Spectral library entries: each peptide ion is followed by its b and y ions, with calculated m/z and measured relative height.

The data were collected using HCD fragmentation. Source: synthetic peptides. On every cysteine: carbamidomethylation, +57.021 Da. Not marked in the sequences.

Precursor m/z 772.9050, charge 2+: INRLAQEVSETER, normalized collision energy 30
175.119 999 y1
228.134 60 b2
384.235 320 b3
405.209 569 y3
568.357 60 b5
621.284 170 y5
659.341 60 y11++
696.415 80 b6
716.363 50 y12++
720.352 380 y6
825.458 410 b7
849.395 230 y7
924.526 240 b8
977.453 160 y8
1011.558 70 b9
1048.491 509 y9
1140.601 500 b10
1161.575 390 y10
1241.648 80 b11
1370.691 400 b12

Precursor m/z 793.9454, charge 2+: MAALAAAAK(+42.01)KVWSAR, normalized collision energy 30
175.119 120 y1
203.085 230 b2
246.156 40 y2
274.122 909 b3
333.188 210 y3
387.206 240 b4
458.243 200 b5
458.772 10 y7++
494.290 70 y8++
519.267 330 y4
529.280 220 b6
529.809 100 y9++
565.327 210 y10++
600.317 150 b7
600.846 310 y11++
618.336 260 y5
657.388 460 y12++
671.354 80 b8
692.907 450 y13++
728.425 180 y14++
746.431 380 y6
841.460 70 b9
916.536 390 y7
969.555 40 b10
987.573 759 y8
1058.611 899 y9
1068.623 160 b11
1129.648 999 y10
1200.685 919 y11
1254.703 60 b12
1313.769 140 y12
1384.806 80 y13
1412.772 20 b14

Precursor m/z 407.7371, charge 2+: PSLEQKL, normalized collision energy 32
132.102 889 y1
185.092 839 b2
260.197 969 y2
298.176 370 b3
388.255 310 y3
427.219 569 b4
517.298 390 y4
555.277 200 b5
630.382 360 y5
717.414 999 y6

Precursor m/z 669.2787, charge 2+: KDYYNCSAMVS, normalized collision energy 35
106.050 130 y1
205.118 450 y2
244.129 100 b2
336.159 30 y3
342.653 140 b5++
407.196 140 y4
422.668 60 b6++
570.256 120 b4
684.299 130 b5
844.329 100 b6
931.365 120 y8
1002.399 999 b8
1133.439 539 b9

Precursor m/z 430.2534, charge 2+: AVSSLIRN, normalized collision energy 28
133.061 20 y1
171.113 250 b2
258.145 30 b3
289.162 40 y2
402.246 130 y3
515.330 110 y4
602.362 150 y5
689.394 999 y6
788.462 20 y7

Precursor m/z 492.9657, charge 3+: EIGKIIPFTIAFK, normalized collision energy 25
147.113 60 y1
239.655 40 y4++
243.134 50 b2
290.179 50 y5++
294.181 110 y2
365.218 260 y3
376.239 20 b7++
412.239 999 y7++
428.250 20 b4
468.781 30 y8++
478.302 320 y4
525.323 50 y9++
541.334 80 b5
579.350 659 y5
617.882 180 y11++
654.419 110 b6
674.424 20 y12++
726.419 310 y6
823.471 909 y7
898.540 20 b8
936.555 30 y8
999.587 10 b9
1049.639 30 y9

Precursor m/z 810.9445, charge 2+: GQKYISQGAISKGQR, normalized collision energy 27
175.119 60 y1
186.087 130 b2
303.178 20 y2
314.182 160 b3
360.199 150 y3
477.246 410 b4
488.294 70 y4
516.283 20 y10++
572.825 20 y11++
575.326 260 y5
590.330 330 b5
654.357 150 y12++
677.362 80 b6
688.410 120 y6
718.404 589 y13++
759.447 70 y7
782.434 40 y14++
805.420 110 b7
816.469 390 y8
862.442 30 b8
933.479 60 b9
944.527 230 y9
1031.559 999 y10
1046.563 90 b10
1133.595 30 b11
1144.643 549 y11
1261.690 50 b12
1307.707 410 y12
1435.802 50 y13
1446.770 20 b14

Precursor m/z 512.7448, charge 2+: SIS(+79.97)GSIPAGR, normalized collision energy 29
175.119 80 y1
201.123 210 b2
232.140 20 y2
257.161 20 y5++
303.178 30 y3
368.122 60 b3
400.230 999 y4
513.314 260 y5
600.346 150 y6
657.368 260 y7
824.366 410 y8

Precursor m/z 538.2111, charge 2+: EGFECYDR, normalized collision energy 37
175.119 719 y1
187.071 120 b2
290.146 280 y2
307.124 20 y4++
334.140 20 b3
445.179 30 y6++
453.209 480 y3
613.240 999 y4
742.282 629 y5
889.351 110 y6
946.372 120 y7